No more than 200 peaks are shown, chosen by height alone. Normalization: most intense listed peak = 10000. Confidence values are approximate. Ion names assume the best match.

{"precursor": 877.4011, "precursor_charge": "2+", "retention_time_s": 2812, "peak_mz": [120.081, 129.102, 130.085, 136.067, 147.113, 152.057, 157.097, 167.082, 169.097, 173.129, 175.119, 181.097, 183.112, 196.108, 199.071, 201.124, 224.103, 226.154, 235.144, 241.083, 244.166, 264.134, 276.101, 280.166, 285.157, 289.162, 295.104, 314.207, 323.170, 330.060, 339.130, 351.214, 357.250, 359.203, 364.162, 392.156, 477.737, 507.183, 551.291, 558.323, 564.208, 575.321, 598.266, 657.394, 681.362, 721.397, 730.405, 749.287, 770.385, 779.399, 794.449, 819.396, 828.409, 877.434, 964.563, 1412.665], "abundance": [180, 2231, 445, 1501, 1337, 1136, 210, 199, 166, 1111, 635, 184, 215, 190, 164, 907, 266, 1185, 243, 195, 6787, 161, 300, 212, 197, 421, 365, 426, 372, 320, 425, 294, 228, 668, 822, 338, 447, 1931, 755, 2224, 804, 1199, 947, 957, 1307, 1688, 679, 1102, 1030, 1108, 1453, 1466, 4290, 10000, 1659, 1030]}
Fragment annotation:
147.113 → y_1
244.166 → y_2
357.250 → y_3
558.323 → y_5
657.394 → y_6
794.449 → y_7
964.563 → y_9
575.321 → y_11^2
681.362 → y_13^2
129.102 → y_1-H2O
130.085 → y_1-NH3
226.154 → y_2-H2O
295.104 → b_4-H3PO4
392.156 → b_5-H3PO4
507.183 → b_6-H3PO4
564.208 → b_7-H3PO4
749.287 → b_9-H3PO4
1412.665 → b_15-H3PO4
828.409 → parent-H3PO4^2
Best candidate: [Gln->pyro-Glu]-QGGS[Phospho]PDGQGLHVSNLPK (confidence 0.99)
Matched intensity: 51%
Backbone bonds with an ion: 9 of 16
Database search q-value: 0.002
Source protein: Pleckstrin homology domain-containing family G member 2 (PLEKHG2, Q9H7P9)
Location: 908-924
Measured neutral mass: 1752.788 Da
Residues whose order the peaks leave open: Q1-S4, P5-D6, G7-Q8, G9-L10, S13-N14

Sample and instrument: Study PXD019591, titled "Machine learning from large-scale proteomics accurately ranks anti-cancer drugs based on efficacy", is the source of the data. Source organism: Homo sapiens. Conditions of this sample: material: cancer cell line. Digest: trypsin. Run on Q Exactive Plus.